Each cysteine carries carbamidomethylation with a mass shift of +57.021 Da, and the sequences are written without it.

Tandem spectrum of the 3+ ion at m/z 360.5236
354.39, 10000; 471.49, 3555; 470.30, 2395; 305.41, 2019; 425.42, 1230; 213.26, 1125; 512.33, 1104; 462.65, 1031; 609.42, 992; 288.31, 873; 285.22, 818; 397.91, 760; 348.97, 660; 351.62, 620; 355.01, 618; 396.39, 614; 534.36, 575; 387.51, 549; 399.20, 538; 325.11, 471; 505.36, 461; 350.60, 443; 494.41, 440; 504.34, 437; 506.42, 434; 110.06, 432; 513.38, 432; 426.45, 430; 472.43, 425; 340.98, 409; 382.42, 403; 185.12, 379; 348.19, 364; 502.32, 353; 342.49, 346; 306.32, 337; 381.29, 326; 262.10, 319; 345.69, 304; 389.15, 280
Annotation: [(288.31, "y2+ +IR"), (425.42, "y3+ +H"), (213.26, "y3++"), (512.33, "y4+ +S"), (609.42, "y5+ +P"), (305.41, "y5++"), (397.91, "y7++ +NA"), (471.49, "y8++ +F"), (285.22, "b2+ +HF"), (399.20, "b3+ +N"), (470.30, "b4+ +A"), (396.39, "b7++ +PSH"), (381.29, "b3-H2O+"), (354.39, "precursor-H2O+++"), (426.45, "y3+ 13C"), (513.38, "y4+ 13C")]
Likeliest peptide: HFNAPSHIR selected as M+1 90%; else QRSVSPYSR 5%
Another sequence also explains some of the peaks.
Elemental formula: C48H71N17O12
Backbone bonds with an ion: 7 of 8
Observed mass: 1078.549 Da (M+1 peak)
Order not fixed by the main ion series: I8-R9

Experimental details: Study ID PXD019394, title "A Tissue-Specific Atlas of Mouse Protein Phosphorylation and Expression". Species of origin: Mus musculus. Sample conditions: run type: fraction series; material: brain; extract: whole proteome, in-gel tryptic digest; fraction: 11. The protease used was trypsin. Peptides were fragmented with CID and the spectra were recorded on LTQ Orbitrap. Expect fragment mass errors of up to 0.5 m/z.